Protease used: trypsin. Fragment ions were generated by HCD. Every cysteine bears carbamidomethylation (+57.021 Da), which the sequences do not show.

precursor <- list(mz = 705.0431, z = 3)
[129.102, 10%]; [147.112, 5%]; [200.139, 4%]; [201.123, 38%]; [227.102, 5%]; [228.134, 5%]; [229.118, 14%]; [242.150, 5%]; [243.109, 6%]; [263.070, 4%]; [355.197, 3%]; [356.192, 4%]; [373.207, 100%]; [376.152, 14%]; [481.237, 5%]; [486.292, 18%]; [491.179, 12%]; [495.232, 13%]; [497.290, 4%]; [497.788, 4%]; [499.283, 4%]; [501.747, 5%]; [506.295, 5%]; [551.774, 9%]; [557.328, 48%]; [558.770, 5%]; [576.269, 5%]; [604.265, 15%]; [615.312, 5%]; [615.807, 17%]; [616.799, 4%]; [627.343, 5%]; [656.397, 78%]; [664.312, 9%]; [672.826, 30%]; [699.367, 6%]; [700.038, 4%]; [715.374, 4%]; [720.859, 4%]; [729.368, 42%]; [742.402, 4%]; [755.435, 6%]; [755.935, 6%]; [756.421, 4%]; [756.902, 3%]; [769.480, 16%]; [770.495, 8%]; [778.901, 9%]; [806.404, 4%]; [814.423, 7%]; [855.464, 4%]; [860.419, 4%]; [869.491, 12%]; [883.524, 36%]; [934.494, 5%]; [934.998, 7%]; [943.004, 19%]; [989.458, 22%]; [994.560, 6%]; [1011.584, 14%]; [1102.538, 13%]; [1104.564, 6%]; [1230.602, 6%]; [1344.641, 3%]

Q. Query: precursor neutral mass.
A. 2112.107 Da, where the mass equals 3 times (m/z − 1.00728).

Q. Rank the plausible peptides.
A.
* DIM[Oxidation]DLKQELQNLVAIPEK: almost certain, 99%

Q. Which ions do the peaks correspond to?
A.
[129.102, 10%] y1-H2O; [147.112, 5%] y1; [200.139, 4%] int NL-CO; [201.123, 38%] a2; [227.102, 5%] int PE; [228.134, 5%] int NL; [229.118, 14%] b2; [242.150, 5%] int LQ; [243.109, 6%] int QN; [263.070, 4%] int M[Oxidation]D; [355.197, 3%] y3-H2O; [356.192, 4%] int LQN; [373.207, 100%] y3; [376.152, 14%] b3; [481.237, 5%] ?; [486.292, 18%] y4; [491.179, 12%] b4; [495.232, 13%] b8 2+; [497.290, 4%] y9-H2O 2+; [497.788, 4%] y9-H2O 2+ M+1; [499.283, 4%] int LKQE; [501.747, 5%] ?; [506.295, 5%] y9 2+; [551.774, 9%] b9 2+; [557.328, 48%] y5; [558.770, 5%] ?; [576.269, 5%] a5; [604.265, 15%] b5; [615.312, 5%] ?; [615.807, 17%] b10 2+; [616.799, 4%] ?; [627.343, 5%] ?; [656.397, 78%] y6; [664.312, 9%] b11-NH3 2+; [672.826, 30%] b11 2+; [699.367, 6%] prec-NH3 3+; [700.038, 4%] ?; [715.374, 4%] ?; [720.859, 4%] b12-NH3 2+; [729.368, 42%] b12 2+; [742.402, 4%] ?; [755.435, 6%] y13 2+; [755.935, 6%] y13 2+ M+1; [756.421, 4%] ?; [756.902, 3%] ?; [769.480, 16%] y7; [770.495, 8%] ?; [778.901, 9%] b13 2+; [806.404, 4%] ?; [814.423, 7%] b14 2+; [855.464, 4%] ?; [860.419, 4%] b7; [869.491, 12%] y15 2+; [883.524, 36%] y8; [934.494, 5%] y16-NH3 2+; [934.998, 7%] y16-NH3 2+ M+1; [943.004, 19%] y16 2+; [989.458, 22%] b8; [994.560, 6%] y9-NH3; [1011.584, 14%] y9; [1102.538, 13%] b9; [1104.564, 6%] ?; [1230.602, 6%] b10; [1344.641, 3%] b11

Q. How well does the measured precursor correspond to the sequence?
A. Against the calculated m/z of 705.0452, the error is -2.9 ppm.

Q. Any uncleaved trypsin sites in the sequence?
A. n = 1; after K6.